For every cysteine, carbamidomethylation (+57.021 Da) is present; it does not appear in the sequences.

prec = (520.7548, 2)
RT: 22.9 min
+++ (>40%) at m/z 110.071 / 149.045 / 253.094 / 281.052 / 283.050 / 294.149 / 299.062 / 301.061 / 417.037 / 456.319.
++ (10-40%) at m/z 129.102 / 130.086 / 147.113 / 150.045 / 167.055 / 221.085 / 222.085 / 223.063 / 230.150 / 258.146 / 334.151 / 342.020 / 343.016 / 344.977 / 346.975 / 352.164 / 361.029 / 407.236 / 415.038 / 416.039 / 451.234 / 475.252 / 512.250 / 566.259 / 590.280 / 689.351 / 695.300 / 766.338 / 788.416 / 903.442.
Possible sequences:
* HDVVDEAQK, high, 99%
Modifications: none | Elemental formula: C43H69N13O17 | Monoisotopic mass: 1039.4934 Da | Precursor mass error: +1.5 ppm | Matched intensity: 29% | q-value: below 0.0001
Ions assigned:
- y1, 147.113
- y4, 475.252
- y5, 590.280
- y6, 689.351
- y7, 788.416
- y8, 903.442
- b2, 253.094
- b3, 352.164
- b4, 451.234
- b5, 566.259
- b6, 695.300
- b7, 766.338
- y1-H2O, 129.102
- y1-NH3, 130.086
- y2-NH3, 258.146
- b3-H2O, 334.151
- immonium H, 110.071

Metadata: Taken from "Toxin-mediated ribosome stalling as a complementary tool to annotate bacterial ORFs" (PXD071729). Species of origin: Mycobacterium tuberculosis H37Rv. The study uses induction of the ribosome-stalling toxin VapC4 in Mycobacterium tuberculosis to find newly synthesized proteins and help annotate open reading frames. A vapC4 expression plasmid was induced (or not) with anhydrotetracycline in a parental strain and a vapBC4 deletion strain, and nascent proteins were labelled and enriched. Proteins were subjected to digestion with trypsin. MS/MS acquired on Orbitrap Eclipse.